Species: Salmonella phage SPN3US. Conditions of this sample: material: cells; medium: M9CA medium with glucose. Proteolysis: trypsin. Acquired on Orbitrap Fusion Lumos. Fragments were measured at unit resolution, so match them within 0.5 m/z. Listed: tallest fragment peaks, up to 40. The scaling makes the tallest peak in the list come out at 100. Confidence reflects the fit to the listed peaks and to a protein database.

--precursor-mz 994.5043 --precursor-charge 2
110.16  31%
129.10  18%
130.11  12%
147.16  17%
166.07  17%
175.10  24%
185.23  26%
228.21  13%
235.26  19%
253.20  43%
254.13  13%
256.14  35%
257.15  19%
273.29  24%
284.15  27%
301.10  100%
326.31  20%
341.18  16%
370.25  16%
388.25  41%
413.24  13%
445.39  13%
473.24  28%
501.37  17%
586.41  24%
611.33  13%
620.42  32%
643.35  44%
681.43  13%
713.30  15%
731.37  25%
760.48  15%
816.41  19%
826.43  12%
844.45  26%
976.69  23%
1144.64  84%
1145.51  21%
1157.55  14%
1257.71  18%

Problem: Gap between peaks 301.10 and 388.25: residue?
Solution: The step is 87.15; serine (S) has residue mass 87.03 and matches it.

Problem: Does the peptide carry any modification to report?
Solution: No.

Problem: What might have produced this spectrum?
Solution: YHSLDDLPAGSIVGTSSLR
Estimated confidence: 0.99

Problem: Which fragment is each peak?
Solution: 110.16 immonium H | 175.10 y(1) | 273.29 a(2) | 301.10 b(2) | 370.25 b(3)-H2O | 388.25 b(3) | 445.39 y(4)-NH3 | 473.24 a(4) | 501.37 b(4) | 620.42 y(6) | 713.30 b(6)-H2O | 731.37 b(6) | 816.41 a(7) | 826.43 b(7)-H2O | 844.45 b(7) | 976.69 y(10) | 1144.64 y(12) | 1145.51 y(12) M+1 | 1257.71 y(13)

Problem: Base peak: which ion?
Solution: m/z 301.10 corresponds to b(2), i.e. the first 2 residues (YH), charge 1+.

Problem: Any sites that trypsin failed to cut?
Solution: None present.

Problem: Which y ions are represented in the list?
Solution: y1, y6, y10, y12 and y13.